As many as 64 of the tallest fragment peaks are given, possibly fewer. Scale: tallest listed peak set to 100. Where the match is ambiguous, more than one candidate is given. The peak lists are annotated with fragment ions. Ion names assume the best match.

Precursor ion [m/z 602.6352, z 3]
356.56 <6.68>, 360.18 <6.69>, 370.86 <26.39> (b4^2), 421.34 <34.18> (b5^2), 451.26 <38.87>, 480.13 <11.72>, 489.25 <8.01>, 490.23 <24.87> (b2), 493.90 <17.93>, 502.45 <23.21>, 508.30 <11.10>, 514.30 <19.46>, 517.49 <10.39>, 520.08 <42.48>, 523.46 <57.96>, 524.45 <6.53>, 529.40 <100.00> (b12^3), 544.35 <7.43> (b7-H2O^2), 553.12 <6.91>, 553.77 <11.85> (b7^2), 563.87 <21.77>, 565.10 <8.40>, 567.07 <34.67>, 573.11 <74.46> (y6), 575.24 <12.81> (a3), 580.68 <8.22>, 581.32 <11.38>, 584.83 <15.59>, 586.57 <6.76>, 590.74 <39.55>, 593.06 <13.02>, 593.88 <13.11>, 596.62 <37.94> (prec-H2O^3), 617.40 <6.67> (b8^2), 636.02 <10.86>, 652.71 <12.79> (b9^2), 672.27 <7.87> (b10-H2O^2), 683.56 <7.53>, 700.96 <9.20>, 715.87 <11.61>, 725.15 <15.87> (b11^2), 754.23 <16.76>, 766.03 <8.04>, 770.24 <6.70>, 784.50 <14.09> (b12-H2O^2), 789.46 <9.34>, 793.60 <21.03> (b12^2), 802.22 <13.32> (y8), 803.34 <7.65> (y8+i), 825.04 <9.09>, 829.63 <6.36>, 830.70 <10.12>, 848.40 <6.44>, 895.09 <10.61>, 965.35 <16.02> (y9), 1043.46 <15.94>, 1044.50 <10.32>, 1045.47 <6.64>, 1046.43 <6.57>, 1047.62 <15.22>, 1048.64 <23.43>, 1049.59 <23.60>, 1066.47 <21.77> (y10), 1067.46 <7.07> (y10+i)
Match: [TMTpro]-NAIHTYTQAGSHMA
ID confidence: 0.99
Next best: n/a
Mods: a TMTpro tag on the N-terminus; Elemental formula: C71[13C]7H121N21[15N]2O24S; Calculated mass: 1804.8851 Da; Error: -0.7 ppm; Explained intensity: 42%; Bonds covered: 9 of 13; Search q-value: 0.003; Organism: Mus musculus

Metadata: Organism of origin: Mus musculus. Sample details: material: liver; mixed channels: liver from 8 mouse strains (129S1/SvImJ, A/J, C57BL/6J, CAST/EiJ, NOD/ShiLtJ, NZO/HlLtJ, PWK/PhJ, WSB/EiJ). Proteolysis: trypsin. Instrument: Orbitrap Eclipse, CID. Fragments were measured at unit resolution, so match them within 0.5 m/z.